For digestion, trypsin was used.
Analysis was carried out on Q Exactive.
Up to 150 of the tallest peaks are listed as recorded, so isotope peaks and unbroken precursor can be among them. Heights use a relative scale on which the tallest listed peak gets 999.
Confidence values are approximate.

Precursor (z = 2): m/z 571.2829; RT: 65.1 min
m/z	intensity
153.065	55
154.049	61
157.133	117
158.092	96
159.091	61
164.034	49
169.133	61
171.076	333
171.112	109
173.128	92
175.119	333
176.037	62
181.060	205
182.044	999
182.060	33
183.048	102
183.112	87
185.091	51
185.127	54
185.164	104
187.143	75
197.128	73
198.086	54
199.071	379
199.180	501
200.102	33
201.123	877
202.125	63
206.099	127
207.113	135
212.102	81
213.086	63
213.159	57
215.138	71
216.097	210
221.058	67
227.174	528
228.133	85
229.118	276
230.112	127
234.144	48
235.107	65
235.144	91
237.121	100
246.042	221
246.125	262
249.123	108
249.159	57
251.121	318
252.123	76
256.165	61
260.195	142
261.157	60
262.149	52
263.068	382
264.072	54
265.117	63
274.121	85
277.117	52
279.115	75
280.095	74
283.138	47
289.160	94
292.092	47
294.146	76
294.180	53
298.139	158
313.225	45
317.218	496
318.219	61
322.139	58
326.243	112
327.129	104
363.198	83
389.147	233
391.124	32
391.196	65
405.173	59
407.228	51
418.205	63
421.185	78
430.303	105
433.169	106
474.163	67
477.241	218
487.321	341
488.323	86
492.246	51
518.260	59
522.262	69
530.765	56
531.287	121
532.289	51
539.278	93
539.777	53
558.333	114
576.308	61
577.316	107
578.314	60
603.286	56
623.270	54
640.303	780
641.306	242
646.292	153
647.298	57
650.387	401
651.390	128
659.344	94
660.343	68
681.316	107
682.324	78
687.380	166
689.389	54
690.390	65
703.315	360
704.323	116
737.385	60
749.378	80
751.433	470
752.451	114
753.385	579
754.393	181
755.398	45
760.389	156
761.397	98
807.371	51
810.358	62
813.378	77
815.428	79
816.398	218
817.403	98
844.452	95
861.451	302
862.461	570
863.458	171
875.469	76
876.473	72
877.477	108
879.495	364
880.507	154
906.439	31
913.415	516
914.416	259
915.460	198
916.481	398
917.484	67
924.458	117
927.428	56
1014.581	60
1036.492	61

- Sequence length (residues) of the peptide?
  It contains 10 residues.

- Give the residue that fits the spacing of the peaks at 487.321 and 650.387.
  The match is tyrosine (Y): gap 163.066, residue mass 163.063.

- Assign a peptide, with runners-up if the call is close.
  DM(+15.99)QTYGIGLK - 0.99

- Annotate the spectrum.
  199.071 b2-CH4SO | 260.195 y2 | 263.068 b2 | 264.072 b2 13C | 317.218 y3 | 318.219 y3 13C | 327.129 b3-CH4SO | 391.124 b3 | 430.303 y4 | 474.163 b4-H2O | 487.321 y5 | 488.323 y5 13C | 539.278 prec-CH4SO++ | 539.777 prec-CH4SO++ 13C | 650.387 y6 | 651.390 y6 13C | 751.433 y7 | 862.461 y8-NH3 | 863.458 y8-NH3 13C | 879.495 y8

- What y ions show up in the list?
  y2, y3, y4, y5, y6, y7 and y8.

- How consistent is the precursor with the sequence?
  The calculated m/z is 571.2815, so the error is +2.4 ppm.

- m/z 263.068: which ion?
  What appears at m/z 263.068 is b2, namely the first 2 residues (DM), charge 1+.